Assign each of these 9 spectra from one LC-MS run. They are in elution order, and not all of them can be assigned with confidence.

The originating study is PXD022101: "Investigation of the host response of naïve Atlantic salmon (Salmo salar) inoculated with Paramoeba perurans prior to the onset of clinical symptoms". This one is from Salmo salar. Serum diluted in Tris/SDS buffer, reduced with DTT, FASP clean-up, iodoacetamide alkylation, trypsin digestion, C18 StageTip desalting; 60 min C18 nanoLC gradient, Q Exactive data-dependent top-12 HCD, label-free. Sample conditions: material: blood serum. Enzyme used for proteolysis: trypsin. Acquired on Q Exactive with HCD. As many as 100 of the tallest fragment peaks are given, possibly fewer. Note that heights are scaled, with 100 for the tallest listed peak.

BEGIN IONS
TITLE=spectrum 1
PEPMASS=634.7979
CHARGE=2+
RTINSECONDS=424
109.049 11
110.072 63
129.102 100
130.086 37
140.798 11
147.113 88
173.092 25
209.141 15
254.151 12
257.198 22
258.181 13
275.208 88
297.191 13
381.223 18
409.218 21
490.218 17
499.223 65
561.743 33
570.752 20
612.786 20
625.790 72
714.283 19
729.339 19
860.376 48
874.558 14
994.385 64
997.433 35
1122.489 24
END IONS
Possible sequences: {"ATVHMSETDKK plus a sodium ion in place of a proton (+21.982 Da), site not determined": "90%"}
Neutral mass: 1267.581 Da
Peak identities:
110.07 H immonium
129.10 y1-H2O+
130.09 y1-NH3+
147.11 y1+
173.09 b2+
254.15 b3-H2O+
257.20 y2-H2O+
258.18 y2-NH3+
275.21 y2+
381.22 a4+
409.22 b4+
490.22 y8-H2O++
499.22 y8++
561.74 b10++
625.79 precursor-H2O++
729.34 y6+
860.38 y7+
994.39 b9+
997.43 y8+
1122.49 b10+

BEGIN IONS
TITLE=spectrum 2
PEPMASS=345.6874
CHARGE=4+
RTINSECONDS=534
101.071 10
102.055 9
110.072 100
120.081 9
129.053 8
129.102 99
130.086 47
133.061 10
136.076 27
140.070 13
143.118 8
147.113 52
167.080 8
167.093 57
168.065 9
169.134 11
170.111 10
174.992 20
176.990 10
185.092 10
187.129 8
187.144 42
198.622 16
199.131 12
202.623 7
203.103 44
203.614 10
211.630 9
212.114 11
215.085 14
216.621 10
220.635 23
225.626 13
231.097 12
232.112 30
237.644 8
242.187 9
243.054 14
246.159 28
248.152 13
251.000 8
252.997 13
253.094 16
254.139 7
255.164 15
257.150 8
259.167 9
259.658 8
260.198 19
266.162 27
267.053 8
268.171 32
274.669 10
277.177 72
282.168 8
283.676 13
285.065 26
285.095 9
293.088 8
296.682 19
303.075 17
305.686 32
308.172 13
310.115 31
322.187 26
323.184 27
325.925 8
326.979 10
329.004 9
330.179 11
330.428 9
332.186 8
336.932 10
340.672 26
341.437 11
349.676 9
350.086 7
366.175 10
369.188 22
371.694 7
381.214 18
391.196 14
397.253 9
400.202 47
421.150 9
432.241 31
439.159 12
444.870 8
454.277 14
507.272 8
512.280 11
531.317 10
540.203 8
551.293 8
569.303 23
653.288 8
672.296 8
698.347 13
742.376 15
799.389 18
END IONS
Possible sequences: {"HKTTITEDH[Carbamidomethyl]LK": "70%", "anything else": "30%"}
Neutral mass: 1378.720 Da
Peak identities:
102.06 E immonium
110.07 H immonium
129.10 y1-H2O+
130.09 y1-NH3+
147.11 y1+
225.63 b4-H2O++
242.19 y2-H2O+
248.15 b2-H2O+
254.14 y8++++
260.20 y2+
266.16 b2+
282.17 b5-H2O++
340.67 y5-H2O++
349.68 y5++
391.20 y6-H2O++
400.20 y6++
421.15 internal-EDH[Carbamidomethyl]-H2O
439.16 internal-EDH[Carbamidomethyl]
454.28 y3+
507.27 y8++
540.20 internal-TEDH[Carbamidomethyl]
551.29 y4-H2O+
569.30 y4+
698.35 y5+
799.39 y6+

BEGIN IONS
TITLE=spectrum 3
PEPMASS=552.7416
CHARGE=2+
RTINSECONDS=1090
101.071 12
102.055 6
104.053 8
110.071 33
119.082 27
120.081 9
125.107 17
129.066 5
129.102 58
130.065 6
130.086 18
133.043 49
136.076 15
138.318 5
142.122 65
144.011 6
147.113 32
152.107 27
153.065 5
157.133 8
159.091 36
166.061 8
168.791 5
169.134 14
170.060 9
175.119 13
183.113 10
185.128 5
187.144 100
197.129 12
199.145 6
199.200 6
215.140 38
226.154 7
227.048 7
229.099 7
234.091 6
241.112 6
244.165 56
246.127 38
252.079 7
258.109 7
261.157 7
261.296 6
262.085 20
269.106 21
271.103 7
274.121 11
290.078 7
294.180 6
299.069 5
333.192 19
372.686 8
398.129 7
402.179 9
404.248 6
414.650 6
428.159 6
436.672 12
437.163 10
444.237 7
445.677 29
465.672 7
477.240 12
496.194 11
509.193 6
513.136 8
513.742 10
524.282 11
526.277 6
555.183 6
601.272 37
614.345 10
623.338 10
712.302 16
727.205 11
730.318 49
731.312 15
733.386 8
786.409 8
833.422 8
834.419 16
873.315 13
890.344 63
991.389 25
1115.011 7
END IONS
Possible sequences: {"LTC[Carbamidomethyl]EN[Ammonia-loss]GNWK": "35%", "LTC[Carbamidomethyl]ENGN[Ammonia-loss]WK": "35%", "anything else": "30%"}
Same sequence; the site is what is uncertain.
Neutral mass: 1103.469 Da
Peak identities (first sequence):
102.06 E immonium
129.10 y1-H2O+
130.09 y1-NH3+
133.04 C(cam) immonium
147.11 y1+
159.09 W immonium
187.14 a2+
197.13 b2-H2O+
215.14 b2+
333.19 y2+
398.13 internal-EN[Ammonia-loss]GN
436.67 y7-H2O++
437.16 y7-NH3++
445.68 y7++
496.19 y8++
601.27 y5+
712.30 y6-H2O+
730.32 y6+
873.32 y7-NH3+
890.34 y7+
991.39 y8+

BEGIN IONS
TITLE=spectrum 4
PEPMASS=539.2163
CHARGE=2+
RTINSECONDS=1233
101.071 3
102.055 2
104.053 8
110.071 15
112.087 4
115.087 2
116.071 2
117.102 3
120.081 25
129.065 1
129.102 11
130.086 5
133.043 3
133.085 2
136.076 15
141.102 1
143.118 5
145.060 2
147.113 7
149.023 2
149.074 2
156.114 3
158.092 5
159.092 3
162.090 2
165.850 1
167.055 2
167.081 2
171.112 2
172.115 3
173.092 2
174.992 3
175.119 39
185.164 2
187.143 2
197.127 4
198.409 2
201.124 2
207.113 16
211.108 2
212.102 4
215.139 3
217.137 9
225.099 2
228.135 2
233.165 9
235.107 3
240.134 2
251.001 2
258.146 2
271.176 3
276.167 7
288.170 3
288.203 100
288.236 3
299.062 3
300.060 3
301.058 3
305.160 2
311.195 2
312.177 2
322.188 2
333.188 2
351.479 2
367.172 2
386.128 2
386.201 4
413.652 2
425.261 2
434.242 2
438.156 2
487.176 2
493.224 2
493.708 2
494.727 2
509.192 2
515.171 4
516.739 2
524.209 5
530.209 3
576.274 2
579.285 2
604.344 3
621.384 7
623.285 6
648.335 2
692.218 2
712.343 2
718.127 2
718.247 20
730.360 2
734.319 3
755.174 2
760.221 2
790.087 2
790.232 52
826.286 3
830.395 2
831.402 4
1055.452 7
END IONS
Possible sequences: {"SFEEC[Carbamidomethyl]DIR and a sodium ion in place of a proton (+21.982 Da), position not fixed by the fragments": "90%"}
Neutral mass: 1076.418 Da
Peak identities:
102.06 E immonium
112.09 R-NH3 immonium
120.08 F immonium
133.04 C(cam) immonium
158.09 y1-NH3+
175.12 y1+
207.11 a2+
235.11 b2+
271.18 y2-NH3+
288.20 y2+
386.13 b3+
386.20 y3-NH3+
413.65 y6-NH3++
487.18 a4+
515.17 b4+
530.21 precursor-H2O++
790.23 b6+

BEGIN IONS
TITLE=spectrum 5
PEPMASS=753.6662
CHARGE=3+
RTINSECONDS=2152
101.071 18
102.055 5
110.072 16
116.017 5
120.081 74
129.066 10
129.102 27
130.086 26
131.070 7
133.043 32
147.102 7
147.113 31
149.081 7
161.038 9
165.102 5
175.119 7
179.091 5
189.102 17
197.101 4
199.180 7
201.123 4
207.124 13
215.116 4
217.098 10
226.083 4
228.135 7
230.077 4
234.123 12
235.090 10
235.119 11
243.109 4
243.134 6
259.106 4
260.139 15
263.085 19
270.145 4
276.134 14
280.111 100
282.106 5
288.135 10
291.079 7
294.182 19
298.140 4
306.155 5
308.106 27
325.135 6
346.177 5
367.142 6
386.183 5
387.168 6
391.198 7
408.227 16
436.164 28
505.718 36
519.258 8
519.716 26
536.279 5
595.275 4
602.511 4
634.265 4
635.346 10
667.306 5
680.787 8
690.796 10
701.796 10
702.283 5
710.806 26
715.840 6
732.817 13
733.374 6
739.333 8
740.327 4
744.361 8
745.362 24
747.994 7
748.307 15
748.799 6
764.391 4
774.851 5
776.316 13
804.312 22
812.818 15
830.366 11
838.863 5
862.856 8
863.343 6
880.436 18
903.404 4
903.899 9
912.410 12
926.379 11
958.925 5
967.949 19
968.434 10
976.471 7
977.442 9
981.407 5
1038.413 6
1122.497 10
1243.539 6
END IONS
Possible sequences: unknown
Neutral mass: 2257.977 Da

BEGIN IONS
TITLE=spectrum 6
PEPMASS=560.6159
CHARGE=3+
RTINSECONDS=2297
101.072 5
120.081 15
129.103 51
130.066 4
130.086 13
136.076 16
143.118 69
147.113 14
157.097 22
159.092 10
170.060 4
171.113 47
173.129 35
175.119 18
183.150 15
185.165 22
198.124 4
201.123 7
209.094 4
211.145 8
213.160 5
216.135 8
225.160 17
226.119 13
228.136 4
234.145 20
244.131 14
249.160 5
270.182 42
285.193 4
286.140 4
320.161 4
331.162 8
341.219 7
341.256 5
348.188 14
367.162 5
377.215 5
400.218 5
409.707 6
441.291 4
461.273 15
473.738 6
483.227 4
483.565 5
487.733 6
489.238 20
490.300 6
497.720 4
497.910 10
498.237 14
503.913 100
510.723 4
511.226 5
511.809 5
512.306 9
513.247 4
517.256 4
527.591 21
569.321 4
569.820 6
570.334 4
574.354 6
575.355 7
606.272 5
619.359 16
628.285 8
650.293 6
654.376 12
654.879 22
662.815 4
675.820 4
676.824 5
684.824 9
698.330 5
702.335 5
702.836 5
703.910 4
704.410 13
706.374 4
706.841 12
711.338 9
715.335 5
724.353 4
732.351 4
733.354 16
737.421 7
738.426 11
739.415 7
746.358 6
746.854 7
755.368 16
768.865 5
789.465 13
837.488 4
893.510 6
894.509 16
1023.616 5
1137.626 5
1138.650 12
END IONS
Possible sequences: {"VAPLAENLQSELTTR and a potassium ion in place of a proton (+37.956 Da), position not fixed by the fragments": "55%", "anything else": "45%"}
Neutral mass: 1678.826 Da
Peak identities:
101.07 Q immonium
143.12 a2+
171.11 b2+
175.12 y1+
377.22 y3+
490.30 y4+
503.91 y13+++
527.59 y14+++
606.27 y10-NH3++
698.33 y12-NH3++
706.37 y6+
706.84 y12++
746.36 y13-H2O++
746.85 y13-NH3++
755.37 y13++

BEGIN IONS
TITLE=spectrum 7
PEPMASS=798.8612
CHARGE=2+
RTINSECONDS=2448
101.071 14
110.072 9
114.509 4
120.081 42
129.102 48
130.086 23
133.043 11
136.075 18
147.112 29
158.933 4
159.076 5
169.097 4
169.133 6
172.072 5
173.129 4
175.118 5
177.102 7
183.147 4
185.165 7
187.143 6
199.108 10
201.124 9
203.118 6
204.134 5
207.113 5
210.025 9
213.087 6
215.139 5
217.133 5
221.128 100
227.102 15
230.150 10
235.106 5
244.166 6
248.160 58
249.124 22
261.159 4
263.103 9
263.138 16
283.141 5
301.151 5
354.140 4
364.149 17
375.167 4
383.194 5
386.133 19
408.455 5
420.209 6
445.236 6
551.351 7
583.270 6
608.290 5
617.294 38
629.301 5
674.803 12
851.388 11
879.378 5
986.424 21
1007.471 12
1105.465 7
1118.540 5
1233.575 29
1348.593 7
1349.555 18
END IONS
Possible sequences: unassigned
Neutral mass: 1595.708 Da

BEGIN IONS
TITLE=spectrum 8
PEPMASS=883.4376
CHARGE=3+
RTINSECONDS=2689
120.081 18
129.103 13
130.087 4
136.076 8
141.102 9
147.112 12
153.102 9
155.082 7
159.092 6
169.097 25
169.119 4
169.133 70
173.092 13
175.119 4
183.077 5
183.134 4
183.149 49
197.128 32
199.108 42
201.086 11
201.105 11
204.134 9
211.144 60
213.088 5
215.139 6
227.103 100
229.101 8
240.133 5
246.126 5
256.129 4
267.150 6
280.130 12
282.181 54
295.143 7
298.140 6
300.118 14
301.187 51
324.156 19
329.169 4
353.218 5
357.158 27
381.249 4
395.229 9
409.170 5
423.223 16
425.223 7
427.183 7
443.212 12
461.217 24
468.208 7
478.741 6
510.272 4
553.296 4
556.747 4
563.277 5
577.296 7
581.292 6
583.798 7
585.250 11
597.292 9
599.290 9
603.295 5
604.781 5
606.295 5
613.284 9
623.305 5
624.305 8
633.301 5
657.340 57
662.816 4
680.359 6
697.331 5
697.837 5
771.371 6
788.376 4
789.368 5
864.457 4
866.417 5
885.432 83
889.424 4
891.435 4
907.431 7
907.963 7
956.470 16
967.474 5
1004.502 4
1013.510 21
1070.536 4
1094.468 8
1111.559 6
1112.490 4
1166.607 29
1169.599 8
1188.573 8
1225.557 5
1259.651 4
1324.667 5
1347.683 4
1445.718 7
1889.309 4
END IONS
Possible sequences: {"EAPEPVPDSPAIVSAPLAPMPVC[Carbamidomethyl]PGK plus a sodium ion in place of a proton (+21.982 Da), site not determined": "90%"}
Neutral mass: 2647.291 Da
Peak identities:
129.10 y1-H2O+
130.09 y1-NH3+
147.11 y1+
173.09 a2+
183.08 b2-H2O+
201.09 b2+
204.13 y2+
256.13 internal-SPA
280.13 b3-H2O+
282.18 internal-PAI
298.14 b3+
301.19 y3+
324.16 internal-PEP
329.17 y6++
353.22 internal-APLA
357.16 internal-PVC[Carbamidomethyl]
381.25 internal-PAIV
409.17 b4-H2O+
423.22 internal-PEPV
425.22 internal-PMPV
427.18 b4+
443.21 y8++
461.22 y4+
478.74 y9++
510.27 internal-PLAPM
583.80 y11++
585.25 internal-PMPVC[Carbamidomethyl]
623.31 b6+
657.34 y6+
788.38 y7+
885.43 y8+
956.47 y9+
1004.50 y20-H2O++
1013.51 y20++
1094.47 b11-H2O+
1111.56 y22++
1112.49 b11+
1166.61 y11+
1225.56 b12+
1324.67 y13+

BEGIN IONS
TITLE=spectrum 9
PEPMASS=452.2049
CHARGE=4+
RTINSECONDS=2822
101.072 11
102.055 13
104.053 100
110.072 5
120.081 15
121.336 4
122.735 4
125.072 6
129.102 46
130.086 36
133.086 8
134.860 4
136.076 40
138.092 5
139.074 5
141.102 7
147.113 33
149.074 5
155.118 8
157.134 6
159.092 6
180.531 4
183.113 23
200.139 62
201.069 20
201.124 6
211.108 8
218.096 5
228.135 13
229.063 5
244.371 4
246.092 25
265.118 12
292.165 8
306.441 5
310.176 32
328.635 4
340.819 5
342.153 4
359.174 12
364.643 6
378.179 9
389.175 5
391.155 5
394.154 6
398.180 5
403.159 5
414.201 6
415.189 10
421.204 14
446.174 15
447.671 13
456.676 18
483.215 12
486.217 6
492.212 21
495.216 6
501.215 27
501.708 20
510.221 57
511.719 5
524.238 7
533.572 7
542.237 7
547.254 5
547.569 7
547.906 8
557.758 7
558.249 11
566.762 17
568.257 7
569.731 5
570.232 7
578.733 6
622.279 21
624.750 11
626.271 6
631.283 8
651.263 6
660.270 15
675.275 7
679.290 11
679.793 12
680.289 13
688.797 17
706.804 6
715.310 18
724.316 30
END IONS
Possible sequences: {"MNLADEISVVQEEYK plus a potassium ion in place of a proton (+37.956 Da), site not determined": "90%"}
Neutral mass: 1804.790 Da
Peak identities:
101.07 Q immonium
102.06 E immonium
104.05 M immonium
129.10 y1-H2O+
130.09 y1-NH3+
136.08 Y immonium
147.11 y1+
183.11 internal-IS-H2O
200.14 internal-NL-CO
201.12 internal-IS
211.11 y3-H2O++
218.10 a2+
228.14 internal-NL
229.06 b2-NH3+
246.09 b2+
292.17 y2-H2O+
310.18 y2+
342.15 b3-NH3+
359.17 b3+
421.20 y3-H2O+
501.22 y8-H2O++
501.71 y8-NH3++
510.22 y8++
557.76 y9-H2O++
558.25 y9-NH3++
566.76 y9++
622.28 y10-H2O++
631.28 y10++
679.79 y11-H2O++
680.29 y11-NH3++
688.80 y11++
715.31 y12-H2O++
724.32 y12++